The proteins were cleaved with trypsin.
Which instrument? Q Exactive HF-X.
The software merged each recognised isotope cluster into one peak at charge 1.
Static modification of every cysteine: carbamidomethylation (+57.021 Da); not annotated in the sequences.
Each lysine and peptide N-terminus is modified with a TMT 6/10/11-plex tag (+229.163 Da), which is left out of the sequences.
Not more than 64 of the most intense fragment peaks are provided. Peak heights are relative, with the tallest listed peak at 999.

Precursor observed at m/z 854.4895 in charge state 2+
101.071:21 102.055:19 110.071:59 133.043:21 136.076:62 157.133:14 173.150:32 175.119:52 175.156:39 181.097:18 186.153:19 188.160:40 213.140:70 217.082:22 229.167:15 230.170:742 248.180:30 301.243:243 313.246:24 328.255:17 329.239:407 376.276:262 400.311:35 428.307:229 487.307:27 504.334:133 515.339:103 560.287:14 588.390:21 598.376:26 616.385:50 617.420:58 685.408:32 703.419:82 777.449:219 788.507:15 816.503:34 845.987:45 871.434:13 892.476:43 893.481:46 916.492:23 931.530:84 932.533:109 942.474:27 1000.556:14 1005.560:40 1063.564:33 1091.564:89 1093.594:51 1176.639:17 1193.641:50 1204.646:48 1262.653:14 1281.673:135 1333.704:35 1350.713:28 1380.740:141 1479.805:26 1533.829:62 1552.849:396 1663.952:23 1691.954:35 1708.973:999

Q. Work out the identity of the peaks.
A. imm Q (101.071), imm C(cam) (133.043), whole tag (230.170), a_1+ (301.243), b_1+ (329.239), y_1+ (376.276), a_2+ (400.311), b_2+ (428.307), y_2-NH3+ (487.307), y_2+ (504.334), b_3+ (515.339), a_4+ (588.390), b_4-H2O+ (598.376), b_4+ (616.385), y_3+ (617.420), b_5-H2O+ (685.408), b_5+ (703.419), y_4+ (777.449), a_6+ (788.507), b_6+ (816.503), y_5+ (892.476), y_5+ isotope (893.481), b_7+ (931.530), y_6+ (1005.560), a_8+ (1063.564), b_8+ (1091.564), y_8+ (1193.641), b_9+ (1204.646), y_9-H2O+ (1262.653)

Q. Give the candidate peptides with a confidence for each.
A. VVSTSLDCLQK
Probability: 99%

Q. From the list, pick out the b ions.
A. b1, b2, b3, b4, b5, b6, b7, b8 and b9.

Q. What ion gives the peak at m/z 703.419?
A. The signal at m/z 703.419 is annotated b_5+: the first 5 residues (VVSTS), charge 1+.

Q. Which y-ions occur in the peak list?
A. y1, y2, y3, y4, y5, y6 and y8.

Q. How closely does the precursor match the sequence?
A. Computed m/z 854.4894, giving +0.1 ppm error.